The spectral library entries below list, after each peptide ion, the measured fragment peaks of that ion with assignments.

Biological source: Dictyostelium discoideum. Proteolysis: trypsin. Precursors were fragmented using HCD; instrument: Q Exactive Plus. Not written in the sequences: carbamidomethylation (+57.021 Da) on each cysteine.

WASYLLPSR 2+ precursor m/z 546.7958
129.066 99
129.103 199
130.066 862
132.081 187
136.076 390 Imm-Y
147.112 124
158.096 275
159.092 672 Imm-W
170.060 324
175.119 231 y1
178.053 115
185.165 100
201.123 102
213.103 171
223.108 96 internal SY-CO
230.130 355 a2
240.098 130
241.098 155
244.166 337
251.102 147 internal SY
258.124 370 b2
341.220 412
342.178 242 y3-NH3
359.204 490 y3
447.256 268
472.289 358 y4
516.560 190
516.895 125
518.241 102
526.586 101
532.578 162
532.915 97
537.790 179 precursor-H2O^2+
538.285 289 precursor-NH3^2+
585.373 352 y5
713.418 239
748.434 248 y6
780.410 104
835.467 999 y7
906.508 307 y8
Assignment confidence: firm

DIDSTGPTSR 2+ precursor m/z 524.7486
129.102 56
141.102 23
156.101 102
158.092 25 y1-NH3
175.118 100 y1
201.105 47
201.123 999 a2
229.118 257 b2
253.092 39
329.553 28
344.145 116 b3
460.251 104 y4
464.249 23
478.849 24
484.080 24
506.742 28
514.215 31 b5-H2O
515.746 26 precursor-H2O^2+
517.274 226 y5
618.324 95 y6
669.336 41
705.357 274 y7
802.383 90
806.405 30
820.380 577 y8
821.394 165
Assignment confidence: firm

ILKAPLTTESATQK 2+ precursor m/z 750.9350
129.103 999 y1-H2O
155.119 129
178.053 29
182.129 39
183.149 119 internal PL-CO
199.181 241 a2
200.140 68 internal KA
210.025 30
211.144 45 internal PL
227.175 130 b2
228.134 76
240.133 23
242.186 86 internal LK
258.145 32 y2-NH3
275.172 27 y2
294.182 41 internal PLT-H2O
312.191 39 internal PLT
314.135 23
341.219 131
355.270 148 b3
371.157 30
376.218 40 y3
408.297 145 b4-H2O
426.308 523 b4
524.273 29
534.290 87 y5
538.286 83 y10^2+
542.284 26 internal PLTTE
637.859 185 y12^2+
638.352 70
663.336 34 y6
664.330 28
694.390 32 y13^2+
764.379 61 y7
865.433 75 y8
1057.560 33 y10-H2O
1075.564 805 y10
1077.582 32
1146.597 288 y11
1274.693 70 y12
Assignment confidence: firm